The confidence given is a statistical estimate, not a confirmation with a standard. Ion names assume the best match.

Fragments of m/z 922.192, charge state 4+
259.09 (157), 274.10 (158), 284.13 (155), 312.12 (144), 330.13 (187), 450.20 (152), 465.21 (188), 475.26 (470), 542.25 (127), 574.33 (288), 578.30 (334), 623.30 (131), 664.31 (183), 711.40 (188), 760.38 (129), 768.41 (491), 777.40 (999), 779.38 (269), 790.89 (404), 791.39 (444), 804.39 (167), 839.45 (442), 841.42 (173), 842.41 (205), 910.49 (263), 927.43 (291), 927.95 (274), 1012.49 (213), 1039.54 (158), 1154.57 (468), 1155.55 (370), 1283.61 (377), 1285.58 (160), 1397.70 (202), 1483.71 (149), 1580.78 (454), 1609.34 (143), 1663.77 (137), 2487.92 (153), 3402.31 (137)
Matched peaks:
m/z 259.09: EE internal
m/z 274.10: GDT internal
m/z 284.13: PEG internal
m/z 312.12: AEE-H2O internal
m/z 330.13: AEE internal
m/z 465.21: PHTE internal
m/z 475.26: y_4
m/z 542.25: PSLED internal
m/z 574.33: y_5
m/z 578.30: PHTEI internal
m/z 623.30: b_12-NH3^2
m/z 664.31: b_6
m/z 711.40: y_6
m/z 768.41: y_7
m/z 777.40: b_7
m/z 790.89: y_15^2
m/z 839.45: y_8
m/z 841.42: y_16^2
m/z 842.41: y_25^3
m/z 910.49: y_9
m/z 927.43: y_18^2
m/z 1012.49: y_20^2
m/z 1039.54: y_10
m/z 1154.57: y_11
m/z 1283.61: y_12
m/z 1483.71: y_14
m/z 1580.78: y_15
Proposed peptide: AQPHTEIPEGTTAEEAGIGDTPSLEDEAAGHVTQAR, 90%
Mods: none; Backbone bonds with an ion: 17 of 35; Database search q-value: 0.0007; Species: Homo sapiens; Order not fixed by the main ion series: A1-E6, P8-T11, T12-A16, G17-I18, G19-D20, S23-L24, T33-R36

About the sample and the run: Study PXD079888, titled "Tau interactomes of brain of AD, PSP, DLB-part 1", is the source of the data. This one is from Homo sapiens. Sample conditions: material: postmortem brain; clinical group: progressive supranuclear palsy; treatment: pull-down with T18 anti-misfolded tau antibody. Digestion was done with trypsin. Acquisition details: instrument Q Exactive, fragmentation HCD.